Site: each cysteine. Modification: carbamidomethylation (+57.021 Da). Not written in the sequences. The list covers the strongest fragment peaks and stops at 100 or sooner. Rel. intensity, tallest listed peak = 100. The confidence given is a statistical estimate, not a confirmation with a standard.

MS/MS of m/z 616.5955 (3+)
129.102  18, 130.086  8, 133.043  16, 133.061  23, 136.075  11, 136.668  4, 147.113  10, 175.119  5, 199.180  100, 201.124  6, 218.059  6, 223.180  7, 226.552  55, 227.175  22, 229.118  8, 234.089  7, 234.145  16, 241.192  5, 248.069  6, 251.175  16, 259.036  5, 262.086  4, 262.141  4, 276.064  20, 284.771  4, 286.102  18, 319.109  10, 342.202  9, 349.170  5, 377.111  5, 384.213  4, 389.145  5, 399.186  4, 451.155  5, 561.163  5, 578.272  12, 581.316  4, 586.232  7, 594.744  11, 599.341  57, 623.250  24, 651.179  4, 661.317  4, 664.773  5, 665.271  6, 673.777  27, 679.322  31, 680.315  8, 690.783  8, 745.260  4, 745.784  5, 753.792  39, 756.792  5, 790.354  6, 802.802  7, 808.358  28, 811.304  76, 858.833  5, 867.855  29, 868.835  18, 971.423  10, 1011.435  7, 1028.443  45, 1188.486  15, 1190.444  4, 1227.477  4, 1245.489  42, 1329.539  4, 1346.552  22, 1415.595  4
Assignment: ILDCTGCGYETCRDK (prob. 0.99)
PTMs: only the fixed ones | Chemical formula: C73H118N22O28S3 | Theoretical neutral mass: 1846.7648 Da | Bonds covered: 13 of 14 | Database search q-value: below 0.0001 | Protein: Iron only hydrogenase large subunit (Ferpe_0857, H9UBS8) | Protein's organism: Fervidobacterium pennivorans | Observed mass: 1846.765 Da | Order not shown by the fragments: C12-R13
Fragment assignments:
y(1)-H2O: 129.102
y(1)-NH3: 130.086
imm C(cam): 133.043
imm Y: 136.075
y(1): 147.113
a(2): 199.180
int. LD-CO: 201.124
int. GC: 218.059
b(2): 227.175
int. LD: 229.118
int. CT-CO: 234.089
int. DC-CO: 248.069
int. CT: 262.086
y(2): 262.141
int. DC: 276.064
int. CTG: 319.109
b(3): 342.202
int. DCT: 377.111
y(4): 578.272
y(9)-NH3++: 586.232
y(9)++: 594.744
y(10)++: 623.250
y(5)-H2O: 661.317
y(11)-H2O++: 664.773
y(11)-NH3++: 665.271
y(11)++: 673.777
y(5): 679.322
y(12)++: 753.792
y(6)-H2O: 790.354
y(13)-NH3++: 802.802
y(6): 808.358
y(13)++: 811.304
y(14)-H2O++: 858.833
y(14)++: 867.855
y(7): 971.423
y(8)-NH3: 1011.435
y(8): 1028.443
y(9): 1188.486
y(10)-H2O: 1227.477
y(10): 1245.489
y(11)-NH3: 1329.539
y(11): 1346.552

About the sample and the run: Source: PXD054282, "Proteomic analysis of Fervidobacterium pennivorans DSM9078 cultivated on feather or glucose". Species of origin: Fervidobacterium pennivorans DSM 9078. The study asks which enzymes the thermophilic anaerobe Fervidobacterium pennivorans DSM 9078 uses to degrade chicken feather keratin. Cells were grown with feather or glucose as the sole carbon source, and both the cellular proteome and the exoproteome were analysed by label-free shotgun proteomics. Sample details: strain: DSM 9078; genome: CP003260. Protease used: trypsin. Source instrument: Orbitrap Exploris 480.